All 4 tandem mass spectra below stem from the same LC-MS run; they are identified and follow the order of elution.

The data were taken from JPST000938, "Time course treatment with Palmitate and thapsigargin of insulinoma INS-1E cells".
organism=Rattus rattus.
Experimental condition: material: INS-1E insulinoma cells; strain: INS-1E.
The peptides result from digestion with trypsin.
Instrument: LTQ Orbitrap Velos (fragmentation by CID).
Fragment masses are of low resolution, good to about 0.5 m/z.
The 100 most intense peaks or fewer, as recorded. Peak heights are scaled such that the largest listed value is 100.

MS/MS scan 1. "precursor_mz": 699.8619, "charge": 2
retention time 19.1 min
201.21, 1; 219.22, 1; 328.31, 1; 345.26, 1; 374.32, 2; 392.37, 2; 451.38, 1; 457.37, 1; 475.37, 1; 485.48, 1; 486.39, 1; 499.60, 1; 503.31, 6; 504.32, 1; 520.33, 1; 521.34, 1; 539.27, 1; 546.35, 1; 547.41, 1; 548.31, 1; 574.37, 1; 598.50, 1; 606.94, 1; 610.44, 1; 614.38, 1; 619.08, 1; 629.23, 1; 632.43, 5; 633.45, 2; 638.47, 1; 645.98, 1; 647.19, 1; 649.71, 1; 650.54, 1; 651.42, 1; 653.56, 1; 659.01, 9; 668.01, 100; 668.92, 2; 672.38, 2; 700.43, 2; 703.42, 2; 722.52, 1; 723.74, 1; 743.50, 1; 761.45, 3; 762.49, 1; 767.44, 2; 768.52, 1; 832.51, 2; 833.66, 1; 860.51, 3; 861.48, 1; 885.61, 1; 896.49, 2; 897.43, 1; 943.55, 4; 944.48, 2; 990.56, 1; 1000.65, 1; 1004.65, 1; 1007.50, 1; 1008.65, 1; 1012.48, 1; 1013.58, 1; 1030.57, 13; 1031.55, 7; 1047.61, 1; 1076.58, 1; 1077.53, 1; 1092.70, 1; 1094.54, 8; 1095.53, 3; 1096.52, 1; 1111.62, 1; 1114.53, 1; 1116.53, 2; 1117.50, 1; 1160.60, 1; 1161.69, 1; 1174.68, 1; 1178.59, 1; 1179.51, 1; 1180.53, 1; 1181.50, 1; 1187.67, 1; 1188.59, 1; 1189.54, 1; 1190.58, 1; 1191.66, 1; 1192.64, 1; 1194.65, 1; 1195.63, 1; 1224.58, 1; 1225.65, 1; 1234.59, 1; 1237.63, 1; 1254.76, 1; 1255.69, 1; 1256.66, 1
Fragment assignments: 503.31 y5+, 632.43 y6+ +E, 761.45 y7+ +E, 860.51 y8+ +V, 896.49 b5+, 1094.54 b8-NH3+, 504.32 y5+ iso1, 633.45 y6+ iso1, 762.49 y7+ iso1, 861.48 y8+ iso1, 897.43 b5+ iso1, 1095.53 b8-NH3+ iso1
Peptide candidates:
* (itraq8)-SM(ox)VEEGTGLR, probability 90%
Elemental formula: C50[13C]7H99N16[15N]O21S
Bonds covered: 4 of 9

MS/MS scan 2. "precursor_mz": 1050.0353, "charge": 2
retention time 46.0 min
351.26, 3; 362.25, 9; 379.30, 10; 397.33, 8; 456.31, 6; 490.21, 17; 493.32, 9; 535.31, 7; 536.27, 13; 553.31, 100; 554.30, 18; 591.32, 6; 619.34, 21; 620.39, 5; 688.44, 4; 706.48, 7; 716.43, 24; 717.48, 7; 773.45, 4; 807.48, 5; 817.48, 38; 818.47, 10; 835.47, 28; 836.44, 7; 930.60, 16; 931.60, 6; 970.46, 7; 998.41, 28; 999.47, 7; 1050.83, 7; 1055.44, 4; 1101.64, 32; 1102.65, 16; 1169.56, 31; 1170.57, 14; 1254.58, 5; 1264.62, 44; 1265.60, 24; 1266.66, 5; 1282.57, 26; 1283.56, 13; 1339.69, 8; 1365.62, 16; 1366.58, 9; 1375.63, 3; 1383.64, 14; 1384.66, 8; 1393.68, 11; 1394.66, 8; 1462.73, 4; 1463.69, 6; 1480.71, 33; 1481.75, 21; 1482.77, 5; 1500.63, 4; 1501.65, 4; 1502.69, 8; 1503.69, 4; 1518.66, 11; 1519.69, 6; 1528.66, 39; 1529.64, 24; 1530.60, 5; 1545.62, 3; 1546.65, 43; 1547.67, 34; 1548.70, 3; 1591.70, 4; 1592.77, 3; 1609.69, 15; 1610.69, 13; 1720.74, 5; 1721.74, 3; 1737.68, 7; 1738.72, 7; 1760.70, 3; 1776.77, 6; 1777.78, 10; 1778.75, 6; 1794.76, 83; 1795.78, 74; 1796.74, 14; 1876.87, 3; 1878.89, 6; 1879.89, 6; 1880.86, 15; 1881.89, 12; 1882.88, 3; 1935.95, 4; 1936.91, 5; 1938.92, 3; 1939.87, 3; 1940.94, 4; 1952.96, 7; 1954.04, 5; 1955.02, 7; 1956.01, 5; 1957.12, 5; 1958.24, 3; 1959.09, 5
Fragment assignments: 456.31 y4+, 553.31 y5+ +P, 716.43 y6+ +Y, 817.48 y7+ +T, 930.60 y8+ +I, 1101.64 y10+ +GN, 1264.62 y11+ +Y, 1393.68 y12+ +E, 1480.71 y13+ +S, 1609.69 y14+ +E, 1737.68 y15+ +Q, 362.25 b1+ +(itraq8)-G, 490.21 b2+ +Q, 619.34 b3+ +E, 706.48 b4+ +S, 835.47 b5+ +E, 998.41 b6+ +Y, 1055.44 b7+ +G, 1169.56 b8+ +N, 1282.57 b9+ +I, 1383.64 b10+ +T, 1546.65 b11+ +Y, 535.31 y5-H2O+, 536.27 y5-NH3+, 1375.63 y12-H2O+, 1462.73 y13-H2O+, 1463.69 y13-NH3+, 1591.70 y14-H2O+, 1720.74 y15-NH3+, 1365.62 b10-H2O+, 1528.66 b11-H2O+, 1794.76 b14-NH3+, 591.32 a3+, 807.48 a5+, 970.46 a6+, 1254.58 a9+, 1518.66 a11+, 554.30 y5+ iso1, 620.39 b3+ iso1, 717.48 y6+ iso1, 836.44 b5+ iso1, 931.60 y8+ iso1, 999.47 b6+ iso1, 1102.65 y10+ iso1, 1170.57 b8+ iso1, 1283.56 b9+ iso1, 1384.66 b10+ iso1, 1394.66 y12+ iso1, 1481.75 y13+ iso1, 1547.67 b11+ iso1, 1610.69 y14+ iso1, 1721.74 y15-NH3+ iso1, 1738.72 y15+ iso1, 1795.78 b14-NH3+ iso1
Peptide candidates:
* (itraq8)-GQESEYGNITYPPALR, probability 99%
Elemental formula: C86[13C]7H143N24[15N]O30
Bonds covered: 12 of 15

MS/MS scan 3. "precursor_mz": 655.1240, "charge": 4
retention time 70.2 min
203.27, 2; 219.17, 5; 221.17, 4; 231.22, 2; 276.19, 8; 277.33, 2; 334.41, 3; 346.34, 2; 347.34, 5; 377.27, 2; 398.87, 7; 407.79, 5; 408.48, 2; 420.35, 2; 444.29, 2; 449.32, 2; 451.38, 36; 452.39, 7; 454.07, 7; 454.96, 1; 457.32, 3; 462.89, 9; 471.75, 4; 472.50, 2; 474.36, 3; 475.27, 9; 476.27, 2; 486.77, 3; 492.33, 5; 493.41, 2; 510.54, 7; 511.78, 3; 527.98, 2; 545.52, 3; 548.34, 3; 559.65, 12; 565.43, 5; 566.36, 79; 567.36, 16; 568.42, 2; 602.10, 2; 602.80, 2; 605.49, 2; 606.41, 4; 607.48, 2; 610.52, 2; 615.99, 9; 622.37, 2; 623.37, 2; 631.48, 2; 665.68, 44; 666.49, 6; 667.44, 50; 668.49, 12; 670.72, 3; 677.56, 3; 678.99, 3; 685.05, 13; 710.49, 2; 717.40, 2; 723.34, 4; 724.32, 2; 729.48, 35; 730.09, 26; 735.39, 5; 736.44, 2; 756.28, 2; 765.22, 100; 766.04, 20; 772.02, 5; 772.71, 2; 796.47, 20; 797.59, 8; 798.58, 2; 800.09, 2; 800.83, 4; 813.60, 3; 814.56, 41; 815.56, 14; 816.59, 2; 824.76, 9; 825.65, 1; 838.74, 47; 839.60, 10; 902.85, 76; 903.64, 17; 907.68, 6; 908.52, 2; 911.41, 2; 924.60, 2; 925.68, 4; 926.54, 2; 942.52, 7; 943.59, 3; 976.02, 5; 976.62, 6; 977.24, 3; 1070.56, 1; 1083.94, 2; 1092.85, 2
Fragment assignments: 451.38 y1+ +K(itraq8), 566.36 y2+ +D, 667.44 y3+ +T, 814.56 y4+ +F, 942.52 y5+ +Q, 606.41 b3+ +(itraq8)-SVD, 735.39 b4+ +E, 559.65 b7++ +ILR, 615.99 b8++ +L, 665.68 b9++ +V, 729.48 b10++ +Q, 765.22 b11++ +A, 838.74 b12++ +F, 902.85 b13++ +Q, 548.34 y2-H2O+, 796.47 y4-H2O+, 924.60 y5-H2O+, 717.40 b4-H2O+, 452.39 y1+ iso1, 567.36 y2+ iso1, 607.48 b3+ iso1, 668.49 y3+ iso1, 736.44 b4+ iso1, 797.59 y4-H2O+ iso1, 815.56 y4+ iso1
Peptide candidates:
* (itraq8)-SVDEILRLVQAFQFTDK(itraq8), probability 99%
Elemental formula: C105[13C]14H193N29[15N]2O34
Bonds covered: 12 of 16

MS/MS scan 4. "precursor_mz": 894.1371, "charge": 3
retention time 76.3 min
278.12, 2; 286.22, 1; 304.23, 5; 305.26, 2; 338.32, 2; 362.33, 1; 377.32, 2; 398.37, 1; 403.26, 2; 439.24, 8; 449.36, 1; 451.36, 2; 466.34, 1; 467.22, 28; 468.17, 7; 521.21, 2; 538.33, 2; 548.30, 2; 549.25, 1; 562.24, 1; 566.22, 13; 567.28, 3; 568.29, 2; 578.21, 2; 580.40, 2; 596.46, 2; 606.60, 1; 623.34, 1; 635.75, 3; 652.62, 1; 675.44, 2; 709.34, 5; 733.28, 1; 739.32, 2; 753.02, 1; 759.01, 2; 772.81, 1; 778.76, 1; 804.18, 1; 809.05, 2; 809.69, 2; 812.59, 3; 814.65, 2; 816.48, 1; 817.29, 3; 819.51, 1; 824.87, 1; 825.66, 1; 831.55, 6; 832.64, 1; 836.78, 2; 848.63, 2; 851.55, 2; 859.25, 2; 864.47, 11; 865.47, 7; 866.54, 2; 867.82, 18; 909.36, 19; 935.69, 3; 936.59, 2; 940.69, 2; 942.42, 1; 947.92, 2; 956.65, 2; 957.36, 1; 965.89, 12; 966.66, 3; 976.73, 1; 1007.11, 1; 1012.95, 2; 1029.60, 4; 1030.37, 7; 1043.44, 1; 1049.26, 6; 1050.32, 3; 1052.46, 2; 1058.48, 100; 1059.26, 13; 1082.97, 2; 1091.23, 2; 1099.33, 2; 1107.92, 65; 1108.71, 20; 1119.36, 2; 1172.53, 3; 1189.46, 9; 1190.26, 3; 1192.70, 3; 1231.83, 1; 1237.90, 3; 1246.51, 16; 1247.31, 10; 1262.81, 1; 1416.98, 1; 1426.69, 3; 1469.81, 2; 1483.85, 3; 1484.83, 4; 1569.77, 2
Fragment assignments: 338.32 y2+ +YR, 451.36 y3+ +L, 809.05 y11++, 909.36 y13++ +AE, 965.89 y14++ +L, 1029.60 y15++ +Q, 1058.48 y16++ +G, 1107.92 y17++ +V, 1189.46 y18++ +Y, 1246.51 y19++ +N, 304.23 b2+ +(ac)-M(ox)N, 467.22 b3+ +Y, 566.22 b4+ +V, 864.47 b7+ +GQL, 1569.77 b14+, 956.65 y14-H2O++, 1049.26 y16-H2O++, 439.24 a3+, 538.33 a4+, 468.17 b3+ iso1, 567.28 b4+ iso1, 865.47 b7+ iso1
Peptide candidates:
* (ac)-M(ox)NYVGQLAETVFGTVK(itraq8)ELYR, probability 99%
Elemental formula: C114[13C]7H190N29[15N]O36S
Bonds covered: 11 of 19